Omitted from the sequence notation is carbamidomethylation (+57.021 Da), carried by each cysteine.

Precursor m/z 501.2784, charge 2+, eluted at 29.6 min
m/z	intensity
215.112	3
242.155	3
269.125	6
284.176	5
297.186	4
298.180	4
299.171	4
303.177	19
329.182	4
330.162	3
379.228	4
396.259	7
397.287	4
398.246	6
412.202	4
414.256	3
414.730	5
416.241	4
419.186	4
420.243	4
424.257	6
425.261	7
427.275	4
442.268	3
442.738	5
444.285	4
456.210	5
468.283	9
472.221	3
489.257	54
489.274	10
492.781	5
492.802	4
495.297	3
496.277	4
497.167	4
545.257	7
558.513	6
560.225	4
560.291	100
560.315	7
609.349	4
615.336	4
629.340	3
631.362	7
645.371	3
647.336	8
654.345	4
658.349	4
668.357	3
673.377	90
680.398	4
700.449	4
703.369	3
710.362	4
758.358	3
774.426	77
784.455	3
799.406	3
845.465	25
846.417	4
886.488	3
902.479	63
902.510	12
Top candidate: VGATLAWAGR, 99%
Formula: C45H72N14O12
Calculated monoisotopic mass: 1000.5454 Da
Explained intensity: 65%
Bonds covered: 7 of 9
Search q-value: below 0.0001
Source protein: Heme transporter BhuA (bhuA, Q576D7)
Protein positions: 571-580
Precursor neutral mass: 1000.542 Da
Order not fixed by the main ion series: A8-R10
Peak identities: {"215.112": "y2-17", "303.177": "y3", "329.182": "b4", "424.257": "b5-18", "442.268": "b5", "442.738": "y9-18^2", "489.257": "y4", "495.297": "b6-18", "560.291": "y5", "673.377": "y6", "774.426": "y7", "845.465": "y8", "902.479": "y9"}

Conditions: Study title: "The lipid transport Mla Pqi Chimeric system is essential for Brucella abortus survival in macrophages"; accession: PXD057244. Origin (species): Brucella abortus. Recorded for this sample: material: cell lysate; extract: Strep-tag affinity pull-down of MpcA (MagStrep XT beads). The peptides come from proteins digested with trypsin. Acquisition was done on timsTOF Pro.